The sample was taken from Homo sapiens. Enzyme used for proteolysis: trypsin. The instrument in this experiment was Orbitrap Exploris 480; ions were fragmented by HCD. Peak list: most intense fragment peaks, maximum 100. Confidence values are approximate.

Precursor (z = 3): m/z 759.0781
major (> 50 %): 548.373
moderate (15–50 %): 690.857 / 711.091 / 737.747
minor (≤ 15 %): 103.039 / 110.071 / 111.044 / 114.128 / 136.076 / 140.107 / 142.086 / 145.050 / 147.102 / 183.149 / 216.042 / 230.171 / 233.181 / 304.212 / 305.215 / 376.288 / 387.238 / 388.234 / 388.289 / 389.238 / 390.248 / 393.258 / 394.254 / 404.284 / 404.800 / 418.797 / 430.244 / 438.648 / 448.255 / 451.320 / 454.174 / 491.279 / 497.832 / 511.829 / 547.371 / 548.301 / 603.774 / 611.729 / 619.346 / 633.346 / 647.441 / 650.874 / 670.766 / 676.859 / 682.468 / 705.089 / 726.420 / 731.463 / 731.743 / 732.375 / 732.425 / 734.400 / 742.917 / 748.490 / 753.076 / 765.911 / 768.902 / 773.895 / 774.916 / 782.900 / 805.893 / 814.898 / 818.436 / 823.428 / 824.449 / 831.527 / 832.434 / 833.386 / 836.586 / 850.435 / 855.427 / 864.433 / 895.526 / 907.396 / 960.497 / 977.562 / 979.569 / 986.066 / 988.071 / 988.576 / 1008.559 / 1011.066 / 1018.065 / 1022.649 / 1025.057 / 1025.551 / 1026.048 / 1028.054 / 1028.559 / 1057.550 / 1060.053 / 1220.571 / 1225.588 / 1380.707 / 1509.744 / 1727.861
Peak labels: y2 548.373, p-CH4SO+++ 737.747, b6++ 690.857, b1 404.284, b8-H2O++ 805.893, cleaved tag 305.215, y3 647.441, y1 451.320, b4++ 511.829, b2++ 418.797, b9-H2O++ 855.427, p-H3PO4+++ 726.420, a1 376.288, p-H2O+++ 753.076, b8++ 814.898, y5-CH4SO 831.527, y5 895.526, imm. Y 136.076, b9++ 864.433, b9 1727.861, imm. Y(ph) 216.042, b5++ 633.346, b4 1022.649, y4-NH3 731.463, b6 1380.707, b2 836.586, b7-H2O 1509.744, y4 748.490
Likeliest peptide: [TMTpro]-VK[TMTpro]GEY[Phospho]DM[Oxidation]TVPK[TMTpro] (prob. 0.99)
Modifications: a TMTpro tag on the N-terminus, a TMTpro tag on K2, phosphorylation on Y5, oxidation on M7 and a TMTpro tag on K11; Calculated mass: 2274.2153 Da; Precursor error: -1.2 ppm; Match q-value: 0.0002; Source protein: Neuroblast differentiation-associated protein AHNAK (AHNAK, Q09666); Protein's organism: Homo sapiens; Precursor neutral mass: 2274.212 Da; Order taken from the database: G3-E4